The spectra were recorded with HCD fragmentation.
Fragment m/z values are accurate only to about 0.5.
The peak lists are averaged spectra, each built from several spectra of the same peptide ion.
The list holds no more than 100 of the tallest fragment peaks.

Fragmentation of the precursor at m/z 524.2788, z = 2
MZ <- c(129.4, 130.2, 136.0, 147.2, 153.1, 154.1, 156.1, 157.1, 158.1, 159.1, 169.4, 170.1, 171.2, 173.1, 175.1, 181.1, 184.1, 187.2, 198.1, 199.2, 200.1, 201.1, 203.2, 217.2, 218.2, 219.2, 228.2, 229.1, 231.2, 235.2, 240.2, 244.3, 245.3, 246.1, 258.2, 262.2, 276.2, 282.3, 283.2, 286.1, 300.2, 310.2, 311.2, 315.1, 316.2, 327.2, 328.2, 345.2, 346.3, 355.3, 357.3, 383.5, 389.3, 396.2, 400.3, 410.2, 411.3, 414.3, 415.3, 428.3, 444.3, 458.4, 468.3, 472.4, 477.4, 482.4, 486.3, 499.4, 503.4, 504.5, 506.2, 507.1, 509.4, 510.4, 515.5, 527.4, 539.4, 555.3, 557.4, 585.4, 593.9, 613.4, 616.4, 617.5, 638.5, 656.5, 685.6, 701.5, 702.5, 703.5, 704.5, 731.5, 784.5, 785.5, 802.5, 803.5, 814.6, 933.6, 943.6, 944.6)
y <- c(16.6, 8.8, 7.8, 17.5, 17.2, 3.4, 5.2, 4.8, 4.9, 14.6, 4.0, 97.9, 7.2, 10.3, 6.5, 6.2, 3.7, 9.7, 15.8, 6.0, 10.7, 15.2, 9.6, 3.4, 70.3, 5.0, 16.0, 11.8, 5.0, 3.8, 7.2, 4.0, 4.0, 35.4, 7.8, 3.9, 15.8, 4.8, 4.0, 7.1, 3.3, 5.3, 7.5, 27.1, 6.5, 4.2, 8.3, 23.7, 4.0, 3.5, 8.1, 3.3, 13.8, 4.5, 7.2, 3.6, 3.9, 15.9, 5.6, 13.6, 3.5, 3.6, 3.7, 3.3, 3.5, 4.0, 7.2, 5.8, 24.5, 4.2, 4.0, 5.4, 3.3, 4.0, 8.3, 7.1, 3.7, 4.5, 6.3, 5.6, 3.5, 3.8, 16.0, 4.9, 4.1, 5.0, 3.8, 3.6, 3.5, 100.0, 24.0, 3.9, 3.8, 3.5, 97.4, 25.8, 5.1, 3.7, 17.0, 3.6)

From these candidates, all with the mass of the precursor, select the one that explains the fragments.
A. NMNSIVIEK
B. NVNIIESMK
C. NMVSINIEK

Answer: C
Matching the b and y ions to the spectrum gives 8 for A, 3 for B and 10 for C.

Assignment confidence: 99%
Ions assigned: 147.2 y1 | 276.2 y2 | 389.3 y3 | 503.4 y4 | 616.4 y5 | 703.5 y6 | 802.5 y7 | 933.6 y8 | 246.1 b2 | 345.2 b3 | 258.2 y2-18 | 486.3 y4-17 | 784.5 y7-18 | 228.2 b2-18 | 327.2 b3-18 | 328.2 b3-17 | 414.3 b4-18 | 527.4 b5-18 | 218.2 a2 | 515.5 prec-18^2 | 504.5 y4 iso1 | 617.5 y5 iso1 | 704.5 y6 iso1 | 803.5 y7 iso1